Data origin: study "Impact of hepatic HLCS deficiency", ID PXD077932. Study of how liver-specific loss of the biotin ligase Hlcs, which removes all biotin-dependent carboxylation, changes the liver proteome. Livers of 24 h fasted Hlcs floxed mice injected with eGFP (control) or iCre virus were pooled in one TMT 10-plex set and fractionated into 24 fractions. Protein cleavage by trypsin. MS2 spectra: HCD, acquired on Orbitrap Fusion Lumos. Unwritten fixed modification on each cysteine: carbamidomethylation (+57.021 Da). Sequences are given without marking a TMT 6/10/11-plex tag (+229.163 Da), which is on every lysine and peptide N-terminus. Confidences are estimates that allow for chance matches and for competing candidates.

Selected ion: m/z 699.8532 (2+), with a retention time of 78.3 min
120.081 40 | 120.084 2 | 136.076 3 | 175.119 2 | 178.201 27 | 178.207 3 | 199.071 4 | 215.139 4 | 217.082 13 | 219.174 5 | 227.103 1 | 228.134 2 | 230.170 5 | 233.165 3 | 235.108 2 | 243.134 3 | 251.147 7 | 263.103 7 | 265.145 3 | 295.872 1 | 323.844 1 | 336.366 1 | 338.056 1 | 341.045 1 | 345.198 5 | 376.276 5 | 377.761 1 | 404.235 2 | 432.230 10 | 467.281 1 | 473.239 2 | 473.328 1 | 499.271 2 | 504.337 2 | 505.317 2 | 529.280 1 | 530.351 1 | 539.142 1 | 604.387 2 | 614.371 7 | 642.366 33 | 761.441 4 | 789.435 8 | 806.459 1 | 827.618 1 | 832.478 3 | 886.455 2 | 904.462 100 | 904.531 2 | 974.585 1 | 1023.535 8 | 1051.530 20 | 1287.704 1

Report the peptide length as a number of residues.
Peptide length = 10 residues.

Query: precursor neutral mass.
1397.692 Da, found by subtracting 1.00728 from the m/z and multiplying the difference by 2.

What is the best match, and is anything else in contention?
  DSPLFDFIES	99%

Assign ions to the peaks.
120.081 is immonium F | 215.139 is IE-CO internal | 217.082 is y2-H2O+ | 230.170 is cleaved tag | 235.108 is FD-CO internal | 243.134 is IE internal | 263.103 is FD internal | 345.198 is b1+ | 404.235 is a2+ | 432.230 is b2+ | 473.239 is PLFD internal | 529.280 is b3+ | 614.371 is a4+ | 642.366 is b4+ | 761.441 is a5+ | 789.435 is b5+ | 886.455 is b6-H2O+ | 904.462 is b6+ | 1023.535 is a7+ | 1051.530 is b7+

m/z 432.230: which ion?
Peak m/z 432.230 -> b2+: the first 2 residues (DS), charge 1+.

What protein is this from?
Coatomer subunit gamma-1 (Copg1, Q9QZE5), residues 248 to 257.

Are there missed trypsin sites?
Missed sites: 0.

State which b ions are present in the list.
b1, b2, b3, b4, b5, b6 and b7.